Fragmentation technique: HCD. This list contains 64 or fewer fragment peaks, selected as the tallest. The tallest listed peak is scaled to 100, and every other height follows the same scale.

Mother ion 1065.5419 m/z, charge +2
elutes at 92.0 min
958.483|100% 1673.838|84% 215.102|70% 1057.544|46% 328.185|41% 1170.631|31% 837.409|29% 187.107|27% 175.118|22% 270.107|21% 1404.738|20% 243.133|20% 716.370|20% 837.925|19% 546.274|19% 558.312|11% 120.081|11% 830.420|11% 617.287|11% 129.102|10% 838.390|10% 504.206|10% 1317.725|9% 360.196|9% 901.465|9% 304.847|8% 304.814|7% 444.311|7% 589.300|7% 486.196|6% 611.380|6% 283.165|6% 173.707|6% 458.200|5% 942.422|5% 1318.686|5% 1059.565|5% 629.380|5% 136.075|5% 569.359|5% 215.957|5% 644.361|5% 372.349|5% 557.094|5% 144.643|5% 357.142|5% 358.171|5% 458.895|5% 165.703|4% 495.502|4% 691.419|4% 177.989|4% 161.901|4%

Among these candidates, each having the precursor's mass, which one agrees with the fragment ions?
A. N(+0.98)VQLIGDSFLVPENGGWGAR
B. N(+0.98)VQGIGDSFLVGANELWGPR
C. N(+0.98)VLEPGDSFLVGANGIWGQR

C; N(+0.98)VLEPGDSFLVGANGIWGQR.

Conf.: 90%
Explained peaks: y9 = 958.483 | y16 = 1673.838 | b2 = 215.102 | y10 = 1057.544 | b3 = 328.185 | y11 = 1170.631 | y16^2 = 837.409 | a2 = 187.107 | y1 = 175.118 | internal PGD = 270.107 | y13 = 1404.738 | internal LE = 243.133 | y6 = 716.370 | y4 = 546.274 | imm. F = 120.081 | y7 = 830.420 | internal PGDSFL = 617.287 | internal PGDSF = 504.206 | y12 = 1317.725 | y3 = 360.196 | y8 = 901.465 | b9-18 = 942.422